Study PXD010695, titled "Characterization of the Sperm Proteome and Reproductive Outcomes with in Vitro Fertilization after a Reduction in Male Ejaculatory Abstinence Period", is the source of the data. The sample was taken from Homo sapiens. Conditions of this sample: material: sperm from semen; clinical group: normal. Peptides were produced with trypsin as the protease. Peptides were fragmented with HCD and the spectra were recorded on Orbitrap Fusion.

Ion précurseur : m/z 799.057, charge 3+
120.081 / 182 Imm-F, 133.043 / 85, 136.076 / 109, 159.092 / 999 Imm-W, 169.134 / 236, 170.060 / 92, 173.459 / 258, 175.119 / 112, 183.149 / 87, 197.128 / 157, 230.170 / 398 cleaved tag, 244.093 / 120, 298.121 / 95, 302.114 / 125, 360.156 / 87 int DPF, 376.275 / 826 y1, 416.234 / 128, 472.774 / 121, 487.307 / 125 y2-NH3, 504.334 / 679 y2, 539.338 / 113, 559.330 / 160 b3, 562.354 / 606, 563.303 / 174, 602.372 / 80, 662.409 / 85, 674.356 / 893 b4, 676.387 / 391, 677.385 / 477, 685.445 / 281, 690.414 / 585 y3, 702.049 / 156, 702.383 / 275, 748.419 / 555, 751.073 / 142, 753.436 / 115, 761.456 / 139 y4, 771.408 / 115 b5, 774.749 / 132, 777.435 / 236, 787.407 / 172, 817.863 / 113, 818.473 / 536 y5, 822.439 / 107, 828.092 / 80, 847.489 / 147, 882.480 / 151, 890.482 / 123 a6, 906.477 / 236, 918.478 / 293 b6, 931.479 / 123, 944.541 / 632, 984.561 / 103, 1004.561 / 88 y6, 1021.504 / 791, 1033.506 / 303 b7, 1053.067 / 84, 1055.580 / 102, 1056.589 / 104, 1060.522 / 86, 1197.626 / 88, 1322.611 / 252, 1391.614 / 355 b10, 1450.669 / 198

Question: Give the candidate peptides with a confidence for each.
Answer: (tmt)-SIEDPFDQDDWGAWQK(tmt)
Est. probability: 99%

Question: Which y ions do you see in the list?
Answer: y1, y2, y3, y4, y5 and y6.

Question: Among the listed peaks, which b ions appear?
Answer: b3, b4, b5, b6, b7 and b10.

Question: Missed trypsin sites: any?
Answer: Count: 0.

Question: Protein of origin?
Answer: Alpha-enolase (ENO1, P06733), residues 291 to 306.